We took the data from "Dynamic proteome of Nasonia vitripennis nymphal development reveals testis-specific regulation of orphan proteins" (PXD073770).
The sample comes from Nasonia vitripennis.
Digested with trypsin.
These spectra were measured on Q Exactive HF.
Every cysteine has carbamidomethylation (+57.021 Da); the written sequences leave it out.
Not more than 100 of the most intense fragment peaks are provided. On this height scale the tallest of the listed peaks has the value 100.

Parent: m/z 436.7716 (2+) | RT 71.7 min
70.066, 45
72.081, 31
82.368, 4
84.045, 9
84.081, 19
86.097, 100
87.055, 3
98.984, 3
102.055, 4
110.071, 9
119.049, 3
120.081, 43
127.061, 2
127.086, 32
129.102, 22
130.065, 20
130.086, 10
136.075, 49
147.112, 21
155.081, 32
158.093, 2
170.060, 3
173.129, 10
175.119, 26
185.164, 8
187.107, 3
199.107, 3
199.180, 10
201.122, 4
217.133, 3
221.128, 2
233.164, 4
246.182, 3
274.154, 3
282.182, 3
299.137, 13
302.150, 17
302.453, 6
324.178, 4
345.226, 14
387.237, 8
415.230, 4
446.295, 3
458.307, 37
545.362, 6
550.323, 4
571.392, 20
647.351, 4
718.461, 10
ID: GPFLLGIR
Est. probability: 99%
Calculated monoisotopic mass: 871.5280 Da; Precursor error: +0.8 ppm; Matched intensity: 56%; Bond coverage: 5 of 7; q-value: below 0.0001; Protein: Cytoplasmic aconitate hydratase (A0A7M7TAC9); Position in protein: 789-796; Taxon: Nasonia vitripennis
Interpreted peaks: y1 +R 175.12, y3 +GI 345.23, y4 +L 458.31, y5 +L 571.39, y6 +F 718.46, b2 +GP 155.08, b3 +F 302.15, b4 +L 415.23, y1-17 158.09, a2 127.09, a3 274.15, a4 387.24, imm(P) 70.07, imm(L/I) 86.10, imm(F) 120.08